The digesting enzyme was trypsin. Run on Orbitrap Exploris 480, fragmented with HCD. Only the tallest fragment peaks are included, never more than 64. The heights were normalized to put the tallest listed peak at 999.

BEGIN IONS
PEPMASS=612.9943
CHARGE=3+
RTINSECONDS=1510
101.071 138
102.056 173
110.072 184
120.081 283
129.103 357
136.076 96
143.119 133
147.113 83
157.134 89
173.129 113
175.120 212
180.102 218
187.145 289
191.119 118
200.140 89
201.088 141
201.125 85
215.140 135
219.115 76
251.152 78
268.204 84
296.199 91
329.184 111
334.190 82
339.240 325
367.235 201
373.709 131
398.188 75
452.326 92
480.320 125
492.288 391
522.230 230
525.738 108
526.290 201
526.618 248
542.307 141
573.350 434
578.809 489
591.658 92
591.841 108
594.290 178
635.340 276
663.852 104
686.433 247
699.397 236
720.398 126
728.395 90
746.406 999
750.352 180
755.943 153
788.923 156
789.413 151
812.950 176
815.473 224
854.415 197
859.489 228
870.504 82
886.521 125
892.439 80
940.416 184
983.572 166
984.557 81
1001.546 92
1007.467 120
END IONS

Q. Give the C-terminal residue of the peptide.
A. Arginine (R).

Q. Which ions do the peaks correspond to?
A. 175.120 y1 +R, 573.350 y5, 686.433 y6 +I, 815.473 y7 +E, 886.521 y8 +A, 983.572 y9 +P, 492.288 y9 2+, 663.852 y12 2+ +DID, 720.398 y13 2+ +I, 788.923 y14 2+ +H, 526.290 y14 3+, 398.188 b3 +IM[Oxidation]H, 854.415 b7, 334.190 b3-CH4SO, 102.056 immonium E, 110.072 immonium H

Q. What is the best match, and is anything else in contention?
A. IM[Oxidation]HIDIDPAEIGKNVR - 99%